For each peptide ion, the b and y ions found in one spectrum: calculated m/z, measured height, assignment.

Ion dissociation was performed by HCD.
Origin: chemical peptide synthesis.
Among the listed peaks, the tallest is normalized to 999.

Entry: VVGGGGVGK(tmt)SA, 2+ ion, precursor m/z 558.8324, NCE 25
(591.366 999) "y4"
(918.521 823) "y9"
(459.764 764) "y9^2"
(199.144 353) "b2"
(526.298 353) "b7"
(509.298 294) "y10^2"
(427.230 235) "b6"
(470.793 235) "b9^2"
(514.309 176) "b10^2"
(690.435 176) "y5"
(534.345 118) "y3"
(747.456 118) "y6"
(804.478 118) "y7"
(861.499 118) "y8"
(431.253 59) "y8^2"

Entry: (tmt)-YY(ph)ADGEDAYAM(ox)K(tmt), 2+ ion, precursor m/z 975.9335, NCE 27
(822.327 999) "b4"
(1123.418 599) "b7"
(828.449 579) "y5"
(1129.540 509) "y8"
(376.276 360) "y1"
(393.234 210) "b1"
(1008.391 180) "b6"
(594.348 170) "y3"
(523.311 160) "y2"
(636.263 160) "b2"
(1357.519 130) "b9"
(707.300 110) "b3"
(757.412 100) "y4"
(1194.455 100) "b8"
(1575.591 70) "b11"
(1428.556 60) "b10"

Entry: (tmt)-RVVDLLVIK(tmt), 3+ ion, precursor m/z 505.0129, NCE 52
(350.221 999) "b4^2"
(699.435 400) "b4"
(376.276 390) "y1"
(489.360 230) "y2"
(193.639 220) "b1^2"
(386.271 120) "b1"
(588.428 80) "y3"
(292.708 70) "b3^2"
(406.763 60) "b5^2"
(812.519 60) "b5"
(243.174 50) "b2^2"
(584.408 50) "b3"
(485.340 30) "b2"
(463.305 20) "b6^2"
(925.603 20) "b6"

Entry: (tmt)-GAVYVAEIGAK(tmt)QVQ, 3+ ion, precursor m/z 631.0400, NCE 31
(919.509 999) "b7"
(859.520 918) "y6"
(620.361 783) "b4"
(719.429 783) "b5"
(759.458 783) "b11^2"
(147.076 756) "y1"
(823.488 648) "b12^2"
(790.466 432) "b6"
(731.461 297) "y4"
(457.297 243) "b3"
(873.022 243) "b13^2"
(802.498 216) "y5"
(246.145 162) "y2"
(972.604 162) "y7"
(374.203 108) "y3"
(430.264 81) "y6^2"
(486.806 81) "y7^2"
(1032.593 81) "b8"

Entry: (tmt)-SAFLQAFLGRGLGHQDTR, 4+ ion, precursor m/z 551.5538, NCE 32
(535.308 999) "b3"
(714.379 839) "y13^2"
(678.860 619) "y12^2"
(276.167 569) "y2"
(648.392 450) "b4"
(605.326 370) "y11^2"
(778.408 290) "y14^2"
(548.784 240) "y10^2"
(388.239 190) "b2"
(643.349 150) "b16^3"
(519.252 140) "y4"
(774.448 140) "b13^2"
(776.450 120) "b5"
(452.909 90) "y12^3"
(847.488 90) "b6"
(476.588 80) "y13^3"
(391.194 50) "y3"
(328.659 40) "y5^2"
(175.119 30) "y1"
(605.007 30) "b15^3"
(745.938 30) "b12^2"
(834.950 30) "y15^2"
(842.978 30) "b14^2"
(403.886 20) "y11^3"
(556.969 20) "y15^3"
(562.321 20) "b14^3"
(713.333 20) "y6"
(883.438 20) "y8"
(994.556 20) "b7"
(689.396 10) "b11^2"

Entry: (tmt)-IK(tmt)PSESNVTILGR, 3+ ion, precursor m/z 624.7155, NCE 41
(607.861 999) "b7^2"
(1172.627 719) "y11"
(859.500 500) "y8"
(765.446 330) "y12^2"
(657.395 310) "b8^2"
(175.119 300) "y1"
(350.760 300) "b2^2"
(707.919 300) "b9^2"
(343.254 270) "b1"
(559.356 240) "y5"
(507.323 230) "b5^2"
(550.839 200) "b6^2"
(345.224 110) "y3"
(232.140 100) "y2"
(658.425 100) "y6"
(772.468 100) "y7"
(442.802 90) "b4^2"
(458.309 80) "y4"
(1075.574 80) "y10"
(700.512 70) "b2"
(849.514 70) "b12^2"
(988.542 70) "y9"
(764.461 60) "b10^2"
(1214.714 30) "b7"

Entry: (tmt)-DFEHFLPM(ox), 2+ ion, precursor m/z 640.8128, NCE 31
(263.106 999) "y2"
(379.687 300) "b4^2"
(905.435 280) "b5"
(1018.520 240) "b6"
(453.221 220) "b5^2"
(758.367 210) "b4"
(621.308 110) "b3"
(166.053 80) "y1"
(509.763 80) "b6^2"
(376.190 70) "y3"
(345.197 20) "b1"
(492.266 10) "b2"

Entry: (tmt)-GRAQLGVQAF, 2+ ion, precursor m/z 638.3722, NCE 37
(520.314 999) "b8^2"
(166.086 290) "y1"
(911.562 290) "b7"
(456.285 260) "b7^2"
(406.751 230) "b6^2"
(812.494 230) "b6"
(555.833 180) "b9^2"
(1039.621 130) "b8"
(237.123 60) "y2"
(443.293 40) "b2"
(514.330 40) "b3"
(642.388 40) "b4"
(755.473 40) "b5"
(378.240 30) "b5^2"
(1110.658 30) "b9"

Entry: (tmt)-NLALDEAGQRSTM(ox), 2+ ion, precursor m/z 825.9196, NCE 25
(756.445 999) "b5"
(895.394 723) "y8"
(457.297 298) "b2"
(528.334 298) "b3"
(743.397 298) "b12^2"
(344.213 276) "b1"
(766.351 276) "y7"
(885.488 276) "b6"
(641.418 234) "b4"
(649.357 213) "b10^2"
(1194.542 191) "y11"
(1123.505 170) "y10"
(1010.421 149) "y9"
(956.525 128) "b7"
(692.873 106) "b11^2"
(695.314 106) "y6"
(1307.626 106) "y12"
(166.053 64) "y1"
(267.101 42) "y2"
(510.234 42) "y4"
(1013.547 42) "b8"
(354.133 21) "y3"

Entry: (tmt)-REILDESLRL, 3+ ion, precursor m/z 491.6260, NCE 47
(428.758 999) "b5^2"
(258.161 360) "b2^2"
(193.639 270) "b1^2"
(732.389 260) "y6"
(493.279 250) "b6^2"
(617.362 200) "y5"
(488.319 180) "y4"
(288.203 150) "y2"
(536.795 140) "b7^2"
(244.663 110) "y4^2"
(515.314 110) "b2"
(314.703 100) "b3^2"
(371.245 90) "b4^2"
(845.473 90) "y7"
(856.509 90) "b5"
(386.271 60) "b1"
(401.287 50) "y3"
(479.782 50) "y8^2"
(628.398 50) "b3"
(132.102 40) "y1"
(593.337 30) "b8^2"
(741.482 20) "b4"
(958.557 20) "y8"
(985.552 20) "b6"
(1072.584 10) "b7"

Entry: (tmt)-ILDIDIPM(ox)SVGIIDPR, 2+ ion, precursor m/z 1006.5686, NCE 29
(272.172 999) "y2"
(1740.965 250) "b14"
(912.560 170) "b6"
(799.476 140) "b5"
(571.365 110) "b3"
(343.254 40) "b1"
(1100.577 40) "y10"
(1213.661 40) "y11"
(684.449 30) "b4"
(1441.772 30) "y13"
(175.119 20) "y1"
(456.338 20) "b2"
(1342.749 20) "b10"
(1328.688 10) "y12"
(1556.799 10) "y14"
(1669.883 10) "y15"

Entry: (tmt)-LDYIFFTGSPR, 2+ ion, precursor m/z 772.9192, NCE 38
(458.281 999) "b2"
(734.429 509) "b4"
(621.345 430) "b3"
(881.497 390) "b5"
(1087.557 380) "y9"
(343.254 280) "b1"
(272.172 230) "y2"
(811.410 210) "y7"
(1202.584 200) "y10"
(175.119 160) "y1"
(924.494 110) "y8"
(416.225 100) "y4"
(664.341 100) "y6"
(1028.565 100) "b6"
(517.273 90) "y5"
(359.204 50) "y3"
(1186.635 50) "b8"
(1129.613 40) "b7"
(1273.667 40) "b9"

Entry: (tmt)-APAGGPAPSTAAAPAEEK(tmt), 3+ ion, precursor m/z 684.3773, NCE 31
(802.451 999) "y5"
(751.430 889) "b7"
(401.729 390) "y5^2"
(583.340 220) "b5"
(376.276 160) "y1"
(634.361 150) "y3"
(873.488 150) "y6"
(505.318 140) "y2"
(705.398 120) "y4"
(944.525 110) "y7"
(1249.674 70) "b13"
(437.248 60) "y6^2"
(301.207 40) "b1"
(526.319 40) "b4"
(1015.562 40) "y8"
(1178.637 40) "b12"
(469.297 30) "b3"
(935.515 30) "b9"
(650.851 20) "y11^2"
(1036.562 10) "b10"
(1107.600 10) "b11"
(1116.610 10) "y9"
(1300.695 10) "y11"